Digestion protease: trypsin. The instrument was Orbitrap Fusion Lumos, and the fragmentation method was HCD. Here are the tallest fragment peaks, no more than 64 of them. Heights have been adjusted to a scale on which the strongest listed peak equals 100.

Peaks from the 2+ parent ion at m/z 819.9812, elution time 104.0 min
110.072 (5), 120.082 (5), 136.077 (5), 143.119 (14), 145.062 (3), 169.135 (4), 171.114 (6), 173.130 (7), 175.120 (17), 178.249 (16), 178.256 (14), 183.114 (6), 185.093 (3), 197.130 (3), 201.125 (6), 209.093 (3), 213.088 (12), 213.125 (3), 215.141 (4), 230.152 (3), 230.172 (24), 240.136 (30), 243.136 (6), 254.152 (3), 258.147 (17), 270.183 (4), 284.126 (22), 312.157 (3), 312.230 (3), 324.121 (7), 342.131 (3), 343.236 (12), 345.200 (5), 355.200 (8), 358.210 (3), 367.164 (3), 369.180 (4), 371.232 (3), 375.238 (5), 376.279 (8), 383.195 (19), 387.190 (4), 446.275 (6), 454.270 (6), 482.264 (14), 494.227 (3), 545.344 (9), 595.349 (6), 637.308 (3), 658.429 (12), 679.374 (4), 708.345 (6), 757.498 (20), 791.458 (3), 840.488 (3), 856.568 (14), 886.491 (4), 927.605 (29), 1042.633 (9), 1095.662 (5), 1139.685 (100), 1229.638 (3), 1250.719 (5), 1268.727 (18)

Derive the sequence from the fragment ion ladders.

Precursor m/z 819.9812 at 2+ works out to 1637.948 Da neutral mass.

y ladder, read from the C-terminal end, beginning with water plus a proton (19.018):
y1 175.120: +156.102 = R
y3 375.238: +200.118 = a gap that fits L/I + S, or T + V (order open)
y4 446.275: +71.037 = A
y5 545.344: +99.069 = V
y6 658.429: +113.085 = L/I
y7 757.498: +99.069 = V
y8 856.568: +99.070 = V
y9 927.605: +71.037 = A
y10 1042.633: +115.028 = D
y11 1139.685: +97.052 = P
y12 1268.727: +129.042 = E
MH+ - last y ion: 370.23 = a stretch that the mass alone does not identify

Starting from a proton (1.007), the b series reads from the N-terminus:
b2 201.125: +200.118 = a gap that fits L/I + S, or T + V (order open)
b3 258.147: +57.022 = G
b4 371.232: +113.085 = L/I

So far the sequence reads <gap 200.118>GLEPDAVVLVA<gap 200.118>R, with masses in place of the unread parts. Leu and Ile weigh the same, so both are written L.

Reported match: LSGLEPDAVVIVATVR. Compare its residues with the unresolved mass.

200.118: LS, 200.116 by calculation
200.118: TV, 200.116 by calculation
The peptide's calculated mass is 1637.935 Da.

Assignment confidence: 0.99
Fragment ions: 1139.685 = y11; 240.136 = b3-H2O; 927.605 = y9; 284.126 = internal-PDA; 757.498 = y7; 383.195 = internal-PDAV; 1268.727 = y12; 258.147 = b3; 175.120 = y1; 856.568 = y8; 143.119 = internal-GL-CO; 482.264 = b5-H2O; 658.429 = y6; 343.236 = a4; 213.088 = internal-PD; 1042.633 = y10; 545.344 = y5; 173.130 = a2; 324.121 = internal-EPD-H2O; 446.275 = y4; 201.125 = b2; 595.349 = internal-PDAVVI; 183.114 = b2-H2O; 171.114 = internal-GL; 243.136 = internal-LE; 1250.719 = y12-H2O; 375.238 = y3; 215.141 = internal-LE-CO; 387.190 = internal-SGLE; 270.183 = internal-AVV; 230.152 = a3; 185.093 = internal-PD-CO; 371.232 = b4; 312.230 = internal-VVI; 145.062 = internal-SG; 358.210 = y3-NH3; 342.131 = internal-EPD